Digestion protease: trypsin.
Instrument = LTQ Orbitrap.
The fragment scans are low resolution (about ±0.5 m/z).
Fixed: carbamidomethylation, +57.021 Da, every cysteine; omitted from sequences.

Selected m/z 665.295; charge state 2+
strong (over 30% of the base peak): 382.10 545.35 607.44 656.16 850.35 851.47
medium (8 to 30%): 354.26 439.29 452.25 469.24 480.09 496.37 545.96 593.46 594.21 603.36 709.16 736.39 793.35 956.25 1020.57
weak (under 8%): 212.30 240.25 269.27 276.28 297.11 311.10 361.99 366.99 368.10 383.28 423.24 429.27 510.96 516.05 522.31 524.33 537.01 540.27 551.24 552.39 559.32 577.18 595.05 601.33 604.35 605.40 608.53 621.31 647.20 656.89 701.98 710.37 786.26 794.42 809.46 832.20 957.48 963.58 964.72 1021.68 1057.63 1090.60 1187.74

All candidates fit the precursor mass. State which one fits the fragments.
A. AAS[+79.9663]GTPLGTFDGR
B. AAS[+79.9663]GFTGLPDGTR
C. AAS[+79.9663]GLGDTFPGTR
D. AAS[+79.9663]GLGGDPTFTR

Option: D; peptide: AAS[+79.9663]GLGGDPTFTR.

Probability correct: 99%
Assignments: b4-H3PO4 = 269.27 | y2 = 276.28 | b4 = 366.99 | b5-H3PO4 = 382.10 | b5-H3PO4 iso1 = 383.28 | y3 = 423.24 | b6-H3PO4 = 439.29 | a5 = 452.25 | b5 = 480.09 | b7-H3PO4 = 496.37 | y4 = 524.33 | y11-H3PO4++ = 545.35 | b7 = 594.21 | y5-H2O = 603.36 | y5 = 621.31 | precursor-H2O++ = 656.16 | b8 = 709.16 | y6 = 736.39 | y7 = 793.35 | y7 iso1 = 794.42 | b10-H3PO4 = 809.46 | y8 = 850.35 | y8 iso1 = 851.47 | b11-H3PO4 = 956.25 | y9 = 963.58 | y10 = 1020.57 | y10 iso1 = 1021.68 | b12-H3PO4 = 1057.63